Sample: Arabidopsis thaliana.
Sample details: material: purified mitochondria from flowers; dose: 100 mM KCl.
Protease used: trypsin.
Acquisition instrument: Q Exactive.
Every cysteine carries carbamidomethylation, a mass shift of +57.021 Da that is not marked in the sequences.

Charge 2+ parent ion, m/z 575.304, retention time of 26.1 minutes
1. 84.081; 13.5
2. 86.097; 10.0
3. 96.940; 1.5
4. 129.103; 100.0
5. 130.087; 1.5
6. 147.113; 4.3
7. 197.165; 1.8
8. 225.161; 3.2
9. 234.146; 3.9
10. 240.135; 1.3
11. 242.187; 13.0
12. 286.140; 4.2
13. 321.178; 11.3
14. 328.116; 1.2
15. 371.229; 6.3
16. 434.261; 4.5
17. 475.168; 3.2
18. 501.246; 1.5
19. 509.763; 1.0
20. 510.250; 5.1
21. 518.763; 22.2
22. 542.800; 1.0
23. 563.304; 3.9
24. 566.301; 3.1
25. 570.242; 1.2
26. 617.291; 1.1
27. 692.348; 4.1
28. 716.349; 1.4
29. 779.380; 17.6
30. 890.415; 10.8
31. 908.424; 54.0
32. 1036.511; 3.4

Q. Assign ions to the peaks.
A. y1 at 147.113; y2 at 234.146; y3 at 321.178; y4 at 434.261; y5 at 563.304; y6 at 692.348; y7 at 779.380; y8 at 908.424; y9 at 1036.511; y9^2+ at 518.763; b2 at 242.187; b3 at 371.229; b6 at 716.349; y1-H2O at 129.103; y1-NH3 at 130.087; y8-H2O at 890.415; y9-H2O^2+ at 509.763; y9-NH3^2+ at 510.250; b2-NH3 at 225.161; prec-H2O^2+ at 566.301; int. ESEE at 475.168; imm. K-NH3 at 84.081; imm. L/I at 86.097

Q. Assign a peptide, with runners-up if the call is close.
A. LKESEEISSK
How sure: 99%

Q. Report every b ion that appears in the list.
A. b2, b3 and b6.

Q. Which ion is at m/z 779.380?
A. The peak at m/z 779.380 is the ion y7, which here means the last 7 residues (SEEISSK), charge 1+.

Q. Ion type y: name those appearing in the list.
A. y1, y2, y3, y4, y5, y6, y7, y8 and y9.

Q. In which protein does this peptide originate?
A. COP1-interactive protein 1 (CIP1, F4JZY1), residues 170 to 179; number of other genes with the same peptide: 4.